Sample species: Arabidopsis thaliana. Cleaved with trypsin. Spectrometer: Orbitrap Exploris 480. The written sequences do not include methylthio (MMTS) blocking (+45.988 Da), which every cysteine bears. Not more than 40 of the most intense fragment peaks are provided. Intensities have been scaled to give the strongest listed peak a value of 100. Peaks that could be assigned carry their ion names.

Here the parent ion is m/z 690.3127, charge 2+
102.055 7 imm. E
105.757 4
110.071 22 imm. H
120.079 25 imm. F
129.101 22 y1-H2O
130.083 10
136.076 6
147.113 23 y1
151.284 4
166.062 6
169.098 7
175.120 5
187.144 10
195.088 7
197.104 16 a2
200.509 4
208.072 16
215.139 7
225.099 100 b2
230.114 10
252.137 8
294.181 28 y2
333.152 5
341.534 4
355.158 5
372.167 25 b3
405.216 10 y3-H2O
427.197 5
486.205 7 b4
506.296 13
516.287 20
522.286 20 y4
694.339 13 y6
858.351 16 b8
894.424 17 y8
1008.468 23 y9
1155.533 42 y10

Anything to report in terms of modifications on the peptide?
The answer is no.

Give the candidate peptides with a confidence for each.
SHFNAEGDVEFK (0.99)

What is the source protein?
Endoplasmin homolog (HSP90-7, Q9STX5), residues 380 to 391; number of other genes with the same peptide: 3.

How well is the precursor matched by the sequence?
The deviation from the calculated m/z of 690.3149 is -3.3 ppm.

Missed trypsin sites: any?
None were missed.

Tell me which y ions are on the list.
y1, y2, y4, y6, y8, y9 and y10.